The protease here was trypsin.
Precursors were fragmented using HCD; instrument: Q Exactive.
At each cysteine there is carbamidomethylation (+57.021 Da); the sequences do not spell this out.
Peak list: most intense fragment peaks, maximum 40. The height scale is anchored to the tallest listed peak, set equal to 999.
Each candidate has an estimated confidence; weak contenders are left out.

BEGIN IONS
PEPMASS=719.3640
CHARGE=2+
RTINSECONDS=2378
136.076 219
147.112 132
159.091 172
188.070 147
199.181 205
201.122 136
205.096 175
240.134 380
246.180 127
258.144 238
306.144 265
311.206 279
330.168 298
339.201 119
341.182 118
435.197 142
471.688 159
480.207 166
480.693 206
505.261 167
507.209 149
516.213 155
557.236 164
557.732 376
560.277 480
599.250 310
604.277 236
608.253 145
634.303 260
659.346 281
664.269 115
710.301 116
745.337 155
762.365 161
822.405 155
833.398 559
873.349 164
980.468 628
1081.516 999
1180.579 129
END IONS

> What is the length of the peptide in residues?
14 amino acid residues.

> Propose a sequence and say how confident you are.
VGTVTFAQEGSDVK
Estimated confidence: secure, 99%

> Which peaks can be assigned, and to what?
y1 at 147.11, y2 at 246.18, y5 at 505.26, y6 at 634.30, y7 at 762.37, y8 at 833.40, y9 at 980.47, y10 at 1081.52, y11 at 1180.58, b3 at 258.14, y7-17 at 745.34, b3-18 at 240.13, b4-18 at 339.20, int. TV at 201.12

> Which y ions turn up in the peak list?
y1, y2, y5, y6, y7, y8, y9, y10 and y11.

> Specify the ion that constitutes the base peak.
Ion y10 is the peak at m/z 1081.516: the last 10 residues (TFAQEGSDVK), charge 1+.

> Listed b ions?
b3.